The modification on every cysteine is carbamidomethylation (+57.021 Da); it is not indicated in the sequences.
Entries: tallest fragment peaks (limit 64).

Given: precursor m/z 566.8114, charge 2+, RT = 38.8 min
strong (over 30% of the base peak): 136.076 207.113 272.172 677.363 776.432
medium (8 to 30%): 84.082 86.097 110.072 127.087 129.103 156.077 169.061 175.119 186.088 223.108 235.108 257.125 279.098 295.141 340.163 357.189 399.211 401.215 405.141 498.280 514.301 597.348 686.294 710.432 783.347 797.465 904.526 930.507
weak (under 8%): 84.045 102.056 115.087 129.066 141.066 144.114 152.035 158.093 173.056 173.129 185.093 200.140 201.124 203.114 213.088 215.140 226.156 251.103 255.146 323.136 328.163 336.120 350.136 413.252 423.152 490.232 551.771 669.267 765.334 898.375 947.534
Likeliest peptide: GQK[Carbamyl]VYLEPR - highly likely, 90%
Modified residues: carbamylation on K3
Formula: C50H81N15O15
Calculated monoisotopic mass: 1131.6037 Da
Error: +4.0 ppm
Bonds covered: 7 of 8
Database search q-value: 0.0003
Protein match: Uncharacterized iron-sulfur protein MMP1067 (MMP1067, Q6LYC4)
Protein positions: 391-399
Taxon: Methanococcus maripaludis
Precursor neutral mass: 1131.608 Da
Stretches of unproven order: G1-Q2
Identified fragments:
175.119 → y1
272.172 → y2
401.215 → y3
514.301 → y4
677.363 → y5
776.432 → y6
947.534 → y7
186.088 → b2
357.189 → b3
255.146 → y2-NH3
930.507 → y7-NH3
169.061 → b2-NH3
340.163 → b3-NH3
158.093 → a2
84.045 → immonium E-H2O
86.097 → immonium L/I
102.056 → immonium E
136.076 → immonium Y

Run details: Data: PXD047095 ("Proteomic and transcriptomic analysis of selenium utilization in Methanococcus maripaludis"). The sample originates from Methanococcus maripaludis. The study asks which genes and proteins of the methanogenic archaeon Methanococcus maripaludis respond to selenium supply. Five replicate cultures grown with selenite (culture 0) were serially passaged eight times in selenium-free medium (cultures 1 to 8), and the proteome and transcriptome of selenium-adequate and selenium-depleted cells were compared. Selenium sources and putative transporter mutants were further tested with a reporter strain. Recorded for this sample: strain: JJ (DSM 2067); genome: CP026606; material: cells; medium: McSe medium. Peptides were produced with trypsin as the protease. Spectra were recorded on Q Exactive using HCD fragmentation.